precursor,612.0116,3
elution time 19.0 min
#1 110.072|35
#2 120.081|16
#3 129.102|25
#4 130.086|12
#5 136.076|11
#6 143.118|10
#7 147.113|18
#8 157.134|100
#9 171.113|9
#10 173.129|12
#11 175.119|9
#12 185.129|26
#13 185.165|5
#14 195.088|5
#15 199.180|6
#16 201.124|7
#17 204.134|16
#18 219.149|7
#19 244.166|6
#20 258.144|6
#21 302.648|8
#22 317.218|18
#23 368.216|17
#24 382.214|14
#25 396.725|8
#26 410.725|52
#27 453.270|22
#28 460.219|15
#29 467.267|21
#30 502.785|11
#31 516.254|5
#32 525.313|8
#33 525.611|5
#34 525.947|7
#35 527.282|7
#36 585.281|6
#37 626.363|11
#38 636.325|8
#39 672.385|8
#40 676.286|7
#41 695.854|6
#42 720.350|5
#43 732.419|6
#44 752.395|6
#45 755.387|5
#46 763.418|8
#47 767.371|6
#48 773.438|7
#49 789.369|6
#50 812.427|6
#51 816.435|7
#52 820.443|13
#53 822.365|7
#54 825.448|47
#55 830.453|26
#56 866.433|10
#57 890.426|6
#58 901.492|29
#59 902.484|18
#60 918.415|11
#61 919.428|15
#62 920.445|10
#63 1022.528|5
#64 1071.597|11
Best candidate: AIADRVHGLAGTFAHGLK, probability 99%
Chemical formula: C82H132N26O22
Calculated mass: 1833.0009 Da
Share of listed intensity explained: 63%
Backbone bonds with an ion: 12 of 17
Protein match: Glycine cleavage system P protein (LOC100845191, I1HQW3)
Location: 418-435
Measured neutral mass: 1833.013 Da
Order not fixed by the main ion series: A1-I2, A3-D4, R5-V6, A14-H15, G16-L17
Labelled peaks:
157.134  a2
410.725  b8 2+
825.448  y16 2+
110.072  H immonium
901.492  y9
830.453  y8
185.129  b2
129.102  y1-H2O
467.267  b9 2+
317.218  y3
147.113  y1
120.081  F immonium
382.214  b7 2+
820.443  b8
130.086  y1-NH3
1071.597  y11
502.785  b10 2+
626.363  b6
143.118  GL-CO internal
171.113  GL internal
672.385  y6
525.313  y5
763.418  b7
816.435  y16-H2O 2+
773.438  y7
732.419  y14 2+
195.088  HG internal

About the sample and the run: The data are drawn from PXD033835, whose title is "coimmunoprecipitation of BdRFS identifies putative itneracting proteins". Organism: Brachypodium distachyon. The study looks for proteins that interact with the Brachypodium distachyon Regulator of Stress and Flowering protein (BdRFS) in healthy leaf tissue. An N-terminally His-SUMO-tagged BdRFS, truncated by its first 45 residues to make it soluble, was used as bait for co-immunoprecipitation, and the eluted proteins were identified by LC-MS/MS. Recorded for this sample: material: leaf; health: healthy; extract: co-immunoprecipitation eluate, in-gel trypsin digest. Enzyme used for proteolysis: trypsin. Acquisition: HCD on Q Exactive HF.